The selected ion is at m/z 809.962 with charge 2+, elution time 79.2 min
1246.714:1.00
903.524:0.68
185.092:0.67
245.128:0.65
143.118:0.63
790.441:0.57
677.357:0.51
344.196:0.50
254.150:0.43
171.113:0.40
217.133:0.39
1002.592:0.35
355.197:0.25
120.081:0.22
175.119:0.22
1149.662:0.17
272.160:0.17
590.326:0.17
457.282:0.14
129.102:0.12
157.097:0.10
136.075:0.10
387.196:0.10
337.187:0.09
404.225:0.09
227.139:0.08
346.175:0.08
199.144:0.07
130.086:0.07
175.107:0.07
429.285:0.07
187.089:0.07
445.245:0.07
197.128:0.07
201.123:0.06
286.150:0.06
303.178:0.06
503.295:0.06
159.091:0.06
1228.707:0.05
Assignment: GITTPFVILSSVTQR
P(correct): 0.99
Other possibilities: none found
Modified residues: none; Elemental formula: C73H123N19O22; Theoretical neutral mass: 1617.9090 Da; Bonds covered: 13 of 14; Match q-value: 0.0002; Organism: Treponema denticola
Explained peaks: 120.08 is F immonium, 143.12 is a2, 171.11 is b2, 175.12 is y1, 201.12 is int(LS), 217.13 is int(PF-CO), 245.13 is int(PF), 254.15 is b3-H2O, 272.16 is b3, 286.15 is y2-NH3, 303.18 is y2, 344.20 is int(PFV), 346.18 is int(TPF), 355.20 is b4-H2O, 387.20 is y3-NH3, 404.23 is y3, 445.25 is int(TPFV), 457.28 is int(PFVI), 503.30 is y4, 590.33 is y5, 677.36 is y6, 790.44 is y7, 903.52 is y8, 1002.59 is y9, 1149.66 is y10, 1228.71 is y11-H2O, 1246.71 is y11

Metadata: Organism of origin: Treponema denticola ATCC 35405. Digestion protease: trypsin. MS/MS acquired on Q Exactive.